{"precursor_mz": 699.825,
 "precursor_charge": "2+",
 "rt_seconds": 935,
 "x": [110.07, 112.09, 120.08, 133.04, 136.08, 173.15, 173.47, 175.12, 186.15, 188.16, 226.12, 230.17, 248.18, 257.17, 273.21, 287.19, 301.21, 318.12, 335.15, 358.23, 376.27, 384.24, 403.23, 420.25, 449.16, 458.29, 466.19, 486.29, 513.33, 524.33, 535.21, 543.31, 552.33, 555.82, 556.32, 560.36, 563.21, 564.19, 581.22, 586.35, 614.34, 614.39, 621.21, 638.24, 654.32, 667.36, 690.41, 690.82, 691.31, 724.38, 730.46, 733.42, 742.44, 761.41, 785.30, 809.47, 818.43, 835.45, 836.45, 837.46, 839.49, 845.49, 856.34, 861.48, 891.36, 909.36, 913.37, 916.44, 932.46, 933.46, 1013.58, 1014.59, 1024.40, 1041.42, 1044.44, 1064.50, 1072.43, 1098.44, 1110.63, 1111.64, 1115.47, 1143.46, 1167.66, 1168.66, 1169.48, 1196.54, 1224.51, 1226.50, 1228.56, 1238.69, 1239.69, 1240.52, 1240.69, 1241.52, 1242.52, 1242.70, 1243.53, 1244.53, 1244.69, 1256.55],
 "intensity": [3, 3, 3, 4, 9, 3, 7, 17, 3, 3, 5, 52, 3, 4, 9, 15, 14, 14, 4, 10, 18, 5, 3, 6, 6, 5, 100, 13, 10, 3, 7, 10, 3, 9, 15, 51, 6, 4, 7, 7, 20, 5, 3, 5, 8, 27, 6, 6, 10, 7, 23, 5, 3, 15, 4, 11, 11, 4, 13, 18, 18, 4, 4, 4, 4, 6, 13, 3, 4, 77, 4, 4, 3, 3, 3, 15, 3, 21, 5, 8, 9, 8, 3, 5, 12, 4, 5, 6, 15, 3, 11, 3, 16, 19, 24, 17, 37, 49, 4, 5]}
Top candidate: [TMT6plex]-AGQGAFGN[Deamidated]MC[Carbamidomethyl]R
Estimated confidence: confident
Modified residues: a TMT 6/10/11-plex tag on the N-terminus, deamidation on N8 and carbamidomethylation on C10
Share of listed intensity explained: 42%
Bonds covered: 10 of 10
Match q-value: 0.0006
Protein match: 60S ribosomal protein L4-like protein (CTHT_0061540, G0SFC3)
Stretches of unproven order: none
Annotation: y1+ +R (175.12), y2+ +C[Carbamidomethyl] (335.15), y3+ +M (466.19), y4+ +N[Deamidated] (581.22), y5+ +G (638.24), y6+ +F (785.30), y7+ +A (856.34), y8+ +G (913.37), y9+ +Q (1041.42), y10+ +G (1098.44), b1+ +[TMT6plex]-A (301.21), b2+ +G (358.23), b3+ +Q (486.29), b4+ +G (543.31), b6+ +AF (761.41), b7+ +G (818.43), b8+ +N[Deamidated] (933.46), b9+ +M (1064.50), y2-NH3+ (318.12), y3-NH3+ (449.16), y4-H2O+ (563.21), y4-NH3+ (564.19), y5-NH3+ (621.21), y9-NH3+ (1024.40), b8-NH3+ (916.44), a1+ (273.21), a3+ (458.29), a6+ (733.42), precursor-H2O++ (690.82), precursor-NH3++ (691.31), imm(R-NH3) (112.09), imm(F) (120.08), imm(C(cam)) (133.04), intact tag (230.17)

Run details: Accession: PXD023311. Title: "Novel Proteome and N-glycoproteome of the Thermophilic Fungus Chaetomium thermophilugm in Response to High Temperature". Species: Thermochaetoides thermophila. Experimental condition: strain: CGMCC 3.17990; material: mycelium; medium: CCM medium; time: 3 days growth; temperature: 30, 50 and 55 °C mixed in one TMT set; fraction: 2. The digest was prepared with trypsin. Spectra were recorded on Q Exactive Plus using HCD fragmentation.